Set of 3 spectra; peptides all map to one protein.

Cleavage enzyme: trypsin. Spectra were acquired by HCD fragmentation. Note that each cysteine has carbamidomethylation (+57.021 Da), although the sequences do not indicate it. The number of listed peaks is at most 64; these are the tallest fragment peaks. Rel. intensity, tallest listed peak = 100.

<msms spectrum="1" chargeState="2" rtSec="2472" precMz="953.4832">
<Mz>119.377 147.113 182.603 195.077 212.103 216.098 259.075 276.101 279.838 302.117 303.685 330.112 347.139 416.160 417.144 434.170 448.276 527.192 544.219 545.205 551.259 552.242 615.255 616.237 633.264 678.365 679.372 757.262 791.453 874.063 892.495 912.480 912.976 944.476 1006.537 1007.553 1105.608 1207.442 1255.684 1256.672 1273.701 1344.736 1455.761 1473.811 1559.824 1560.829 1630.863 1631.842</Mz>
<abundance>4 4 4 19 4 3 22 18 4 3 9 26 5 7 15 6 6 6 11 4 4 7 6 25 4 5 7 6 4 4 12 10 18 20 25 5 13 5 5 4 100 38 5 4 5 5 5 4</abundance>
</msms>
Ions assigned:
147.113	y(1)
448.276	y(4)
678.365	y(6)
791.453	y(7)
892.495	y(8)
1006.537	y(9)
1105.608	y(10)
1273.701	y(12)
1344.736	y(13)
1559.824	y(15)
1630.863	y(16)
276.101	b(2)
347.139	b(3)
434.170	b(4)
633.264	b(6)
1255.684	y(12)-H2O
1256.672	y(12)-NH3
1455.761	y(14)-NH3
212.103	b(2)-CH4SO
259.075	b(2)-NH3
330.112	b(3)-NH3
416.160	b(4)-H2O
417.144	b(4)-NH3
544.219	b(5)-H2O
545.205	b(5)-NH3
615.255	b(6)-H2O
616.237	b(6)-NH3
944.476	precursor-H2O^2
216.098	internal-SQ
1560.829	y(15) 13C
Top hit: QM[Oxidation]ASQAPAVNTLTESTLK 99%

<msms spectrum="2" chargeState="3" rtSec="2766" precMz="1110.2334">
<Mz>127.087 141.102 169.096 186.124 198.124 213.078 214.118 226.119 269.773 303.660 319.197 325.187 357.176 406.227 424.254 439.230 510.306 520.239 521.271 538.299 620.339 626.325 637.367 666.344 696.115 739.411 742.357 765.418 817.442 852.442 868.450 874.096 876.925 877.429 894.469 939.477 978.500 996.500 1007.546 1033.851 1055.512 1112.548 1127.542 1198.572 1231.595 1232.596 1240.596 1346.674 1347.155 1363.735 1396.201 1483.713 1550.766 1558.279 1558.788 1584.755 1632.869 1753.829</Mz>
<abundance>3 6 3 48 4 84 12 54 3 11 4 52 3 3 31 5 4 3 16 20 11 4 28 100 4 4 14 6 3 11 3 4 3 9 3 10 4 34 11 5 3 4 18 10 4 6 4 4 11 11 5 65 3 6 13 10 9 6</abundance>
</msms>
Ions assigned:
319.197	y(3)
406.227	y(4)
666.344	y(6)
765.418	y(7)
852.442	y(8)
939.477	y(9)
996.500	y(10)
1127.542	y(11)
1198.572	y(12)
1483.713	y(15)
742.357	y(15)^2
1584.755	y(16)
876.925	y(18)^2
1346.674	y(26)^2
1396.201	y(27)^2
1558.279	y(30)^2
214.118	b(2)
439.230	b(4)
538.299	b(5)
637.367	b(6)
1231.595	y(24)-NH3^2
521.271	b(5)-NH3
620.339	b(6)-NH3
186.124	a(2)
510.306	a(5)
141.102	internal-PA-CO
169.096	internal-PA
198.124	internal-PQ-CO
226.119	internal-PQ
325.187	internal-VPQ
357.176	internal-VQE
424.254	internal-VPQV
520.239	internal-PYSTA
1558.788	y(30)^2 13C
Top hit: NVPQVVNVQELKNNPATPSTAMGSSVPYSTAK 99%

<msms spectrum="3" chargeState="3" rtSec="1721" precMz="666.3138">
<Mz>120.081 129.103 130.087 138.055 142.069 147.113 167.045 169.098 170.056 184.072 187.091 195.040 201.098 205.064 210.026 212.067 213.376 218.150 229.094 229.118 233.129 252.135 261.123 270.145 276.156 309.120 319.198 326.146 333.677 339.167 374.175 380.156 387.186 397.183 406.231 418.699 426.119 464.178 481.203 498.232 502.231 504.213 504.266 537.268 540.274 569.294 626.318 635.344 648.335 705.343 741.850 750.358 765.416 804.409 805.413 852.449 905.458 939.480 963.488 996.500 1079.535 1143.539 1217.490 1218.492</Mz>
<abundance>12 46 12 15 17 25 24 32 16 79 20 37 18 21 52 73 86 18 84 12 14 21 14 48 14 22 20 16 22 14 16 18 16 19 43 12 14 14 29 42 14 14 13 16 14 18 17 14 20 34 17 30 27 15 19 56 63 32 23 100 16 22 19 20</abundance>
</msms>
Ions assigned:
147.113	y(1)
218.150	y(2)
319.198	y(3)
406.231	y(4)
569.294	y(5)
333.677	y(6)^2
765.416	y(7)
852.449	y(8)
939.480	y(9)
996.500	y(10)
1143.539	y(11)
750.358	y(15)^2
229.094	b(2)
326.146	b(3)
397.183	b(4)
498.232	b(5)
129.103	y(1)-H2O
130.087	y(1)-NH3
648.335	y(6)-H2O
1079.535	y(11)-CH4SO
741.850	y(15)-NH3^2
212.067	b(2)-NH3
309.120	b(3)-NH3
380.156	b(4)-NH3
481.203	b(5)-NH3
201.098	a(2)
169.098	internal-PA
205.064	internal-M[Oxidation]G
233.129	internal-PY-CO
252.135	internal-PAT-H2O
261.123	internal-PY
270.145	internal-PAT
387.186	internal-TPST
504.213	internal-PSTAM[Oxidation]
Top hit: NNPATPSTAM[Oxidation]GSSVPYSTAK 99%

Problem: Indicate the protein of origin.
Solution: Nuclear pore complex protein Nup214 (NUP214, P35658, Homo sapiens).